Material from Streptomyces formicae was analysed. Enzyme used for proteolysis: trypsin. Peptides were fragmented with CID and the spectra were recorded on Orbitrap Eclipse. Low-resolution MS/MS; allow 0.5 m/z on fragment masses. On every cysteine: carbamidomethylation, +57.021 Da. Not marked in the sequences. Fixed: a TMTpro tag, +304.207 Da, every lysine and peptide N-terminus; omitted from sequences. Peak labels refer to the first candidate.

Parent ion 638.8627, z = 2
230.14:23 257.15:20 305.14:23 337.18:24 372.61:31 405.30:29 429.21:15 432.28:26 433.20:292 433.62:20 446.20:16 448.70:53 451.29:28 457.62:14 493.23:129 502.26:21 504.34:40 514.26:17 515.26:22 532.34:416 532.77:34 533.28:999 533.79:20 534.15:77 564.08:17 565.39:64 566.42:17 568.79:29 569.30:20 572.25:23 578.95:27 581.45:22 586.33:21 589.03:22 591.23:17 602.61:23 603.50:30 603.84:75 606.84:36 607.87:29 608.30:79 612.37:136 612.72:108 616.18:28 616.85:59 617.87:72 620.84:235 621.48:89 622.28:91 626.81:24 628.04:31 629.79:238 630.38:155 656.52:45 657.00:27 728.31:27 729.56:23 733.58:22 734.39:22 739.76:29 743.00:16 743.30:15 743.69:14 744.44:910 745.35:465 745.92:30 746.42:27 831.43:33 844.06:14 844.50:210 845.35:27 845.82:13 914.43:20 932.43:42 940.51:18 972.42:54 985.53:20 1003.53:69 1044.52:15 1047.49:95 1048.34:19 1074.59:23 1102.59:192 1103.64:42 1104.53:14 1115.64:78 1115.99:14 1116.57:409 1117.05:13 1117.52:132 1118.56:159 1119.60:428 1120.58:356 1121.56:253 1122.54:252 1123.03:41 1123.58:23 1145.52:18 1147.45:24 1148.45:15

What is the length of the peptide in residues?
Residue count: 9.

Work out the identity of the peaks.
y5 533.28
y7 745.35
y8 844.50
b1 433.20
b2 532.34
b4 744.44
b5 831.43
b6 932.43
b7 1003.53
b8 1102.59
y7-NH3 728.31
b3-NH3 612.37
b6-H2O 914.43
b7-H2O 985.53
a1 405.30
a2 504.34
a8 1074.59
precursor-H2O++ 629.79
y8 iso1 845.35
b8 iso1 1103.64

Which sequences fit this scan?
QVPDSTAVR (99%)

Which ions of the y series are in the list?
y5, y7 and y8.

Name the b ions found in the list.
b1, b2, b4, b5, b6, b7 and b8.

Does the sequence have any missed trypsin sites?
None.